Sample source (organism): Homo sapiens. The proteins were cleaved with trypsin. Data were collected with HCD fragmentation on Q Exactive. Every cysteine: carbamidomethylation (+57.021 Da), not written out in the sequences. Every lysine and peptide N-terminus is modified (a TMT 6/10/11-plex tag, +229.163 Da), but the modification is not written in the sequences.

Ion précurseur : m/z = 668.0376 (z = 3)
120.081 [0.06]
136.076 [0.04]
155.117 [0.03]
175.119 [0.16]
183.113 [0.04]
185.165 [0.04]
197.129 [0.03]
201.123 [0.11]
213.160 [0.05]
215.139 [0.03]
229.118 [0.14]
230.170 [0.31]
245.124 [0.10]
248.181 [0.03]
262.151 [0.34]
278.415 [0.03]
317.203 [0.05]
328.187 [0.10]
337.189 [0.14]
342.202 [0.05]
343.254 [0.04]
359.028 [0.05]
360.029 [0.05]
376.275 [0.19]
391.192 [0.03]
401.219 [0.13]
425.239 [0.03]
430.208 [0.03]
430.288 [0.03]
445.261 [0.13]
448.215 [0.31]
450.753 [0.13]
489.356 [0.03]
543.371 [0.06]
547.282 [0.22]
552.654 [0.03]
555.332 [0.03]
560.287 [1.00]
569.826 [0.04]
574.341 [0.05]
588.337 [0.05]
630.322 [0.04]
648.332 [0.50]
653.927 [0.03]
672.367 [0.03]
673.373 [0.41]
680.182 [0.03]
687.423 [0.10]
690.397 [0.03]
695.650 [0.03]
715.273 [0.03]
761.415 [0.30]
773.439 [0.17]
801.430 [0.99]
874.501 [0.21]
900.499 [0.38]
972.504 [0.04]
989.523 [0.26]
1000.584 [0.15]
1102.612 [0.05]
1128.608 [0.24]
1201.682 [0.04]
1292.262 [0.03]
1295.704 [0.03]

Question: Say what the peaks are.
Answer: y1 (175.119); y2 (262.151); y3 (391.192); y4 (448.215); y5 (547.282); y6 (648.332); y7 (761.415); y8 (874.501); y9 (989.523); y10 (1102.612); y11 (1201.682); b1 (317.203); b2 (445.261); b3 (560.287); b4 (673.373); b5 (801.430); b6 (900.499); b8 (1128.608); y2-NH3 (245.124); y4-H2O (430.208); y6-H2O (630.322); y9-NH3 (972.504); a5 (773.439); internal-TV-H2O (183.113); internal-VI-CO (185.165); internal-LT-H2O (197.129); internal-TV (201.123); internal-VI (213.160); internal-LT (215.139); internal-DL (229.118); internal-VID (328.187); internal-IDL (342.202); cleaved tag (230.170)

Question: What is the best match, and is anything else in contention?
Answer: SQDLQVIDLLTVGESR
Match confidence: high